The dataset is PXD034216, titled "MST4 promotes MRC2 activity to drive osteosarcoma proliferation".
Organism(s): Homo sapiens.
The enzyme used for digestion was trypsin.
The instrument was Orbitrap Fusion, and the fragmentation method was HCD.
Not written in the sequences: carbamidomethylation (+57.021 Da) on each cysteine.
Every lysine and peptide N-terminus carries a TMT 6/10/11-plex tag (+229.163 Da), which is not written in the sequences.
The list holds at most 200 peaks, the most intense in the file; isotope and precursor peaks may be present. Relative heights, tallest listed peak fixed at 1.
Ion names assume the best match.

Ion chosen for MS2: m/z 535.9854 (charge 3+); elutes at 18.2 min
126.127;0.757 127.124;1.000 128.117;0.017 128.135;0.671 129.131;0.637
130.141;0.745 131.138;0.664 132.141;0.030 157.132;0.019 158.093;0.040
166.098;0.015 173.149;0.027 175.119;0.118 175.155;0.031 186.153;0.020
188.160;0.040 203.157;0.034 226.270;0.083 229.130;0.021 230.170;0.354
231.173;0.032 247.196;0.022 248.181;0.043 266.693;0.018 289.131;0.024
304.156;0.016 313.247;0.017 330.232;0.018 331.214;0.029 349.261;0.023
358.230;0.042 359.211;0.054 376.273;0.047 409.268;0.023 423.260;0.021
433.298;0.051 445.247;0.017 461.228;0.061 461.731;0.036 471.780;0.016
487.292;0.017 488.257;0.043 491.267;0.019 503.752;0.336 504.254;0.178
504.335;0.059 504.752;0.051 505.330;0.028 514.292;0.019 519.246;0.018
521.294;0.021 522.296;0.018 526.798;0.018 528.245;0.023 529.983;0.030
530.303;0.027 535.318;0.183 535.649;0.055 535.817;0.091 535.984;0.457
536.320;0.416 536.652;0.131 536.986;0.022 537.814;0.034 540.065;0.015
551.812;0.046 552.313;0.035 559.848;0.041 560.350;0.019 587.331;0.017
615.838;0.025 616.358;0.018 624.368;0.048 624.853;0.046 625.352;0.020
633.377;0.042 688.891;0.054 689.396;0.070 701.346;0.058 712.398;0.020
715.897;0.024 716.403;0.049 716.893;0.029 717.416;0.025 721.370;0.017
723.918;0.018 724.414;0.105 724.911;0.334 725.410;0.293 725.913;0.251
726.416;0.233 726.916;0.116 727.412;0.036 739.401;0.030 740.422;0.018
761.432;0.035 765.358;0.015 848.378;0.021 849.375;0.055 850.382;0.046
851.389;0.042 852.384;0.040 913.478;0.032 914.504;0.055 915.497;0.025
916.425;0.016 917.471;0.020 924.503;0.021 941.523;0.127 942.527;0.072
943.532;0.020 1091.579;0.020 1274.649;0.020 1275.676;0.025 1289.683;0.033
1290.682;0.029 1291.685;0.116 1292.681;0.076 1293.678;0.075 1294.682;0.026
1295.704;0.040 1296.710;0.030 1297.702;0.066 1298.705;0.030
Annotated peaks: y1 +K (376.273), y2 +G (433.298), y3 +A (504.335), y4 +E (633.377), y5 +Q (761.432), y6 2+ +K (559.848), y7 2+ +E (624.368), b1 +E (359.211), b2 +E (488.257), b3 2+ +K (423.260), b4 2+ +Q (487.292), b5 2+ +E (551.812), b6 2+ +A (587.331), b7 2+ +G (615.838), y4-NH3 (616.358), a1 (331.214), p-H2O 3+ (529.983), p-NH3 3+ (530.303), p 3+ (535.984), tag ion (230.170), reporter ion (126.127), reporter ion (127.124), reporter ion (128.135), reporter ion (129.131), reporter ion (130.141), reporter ion (131.138), reporter ion iso1 (132.141), tag ion iso1 (231.173), p 3+ iso1 (536.320), p 3+ iso2 (536.652), p 3+ iso3 (536.986), b5 2+ iso1 (552.313), y6 2+ iso1 (560.350)
Call: EEKQEAGK
Confidence: 99%
Modified residues: only the fixed ones | Molecular formula: C61[13C]12H123N14[15N]3O22 | Precursor mass error: +0.1 ppm | Matched intensity: 57% | Cleavages seen: 7 of 7 | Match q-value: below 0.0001 | Taxon: Homo sapiens | Measured neutral mass: 1604.934 Da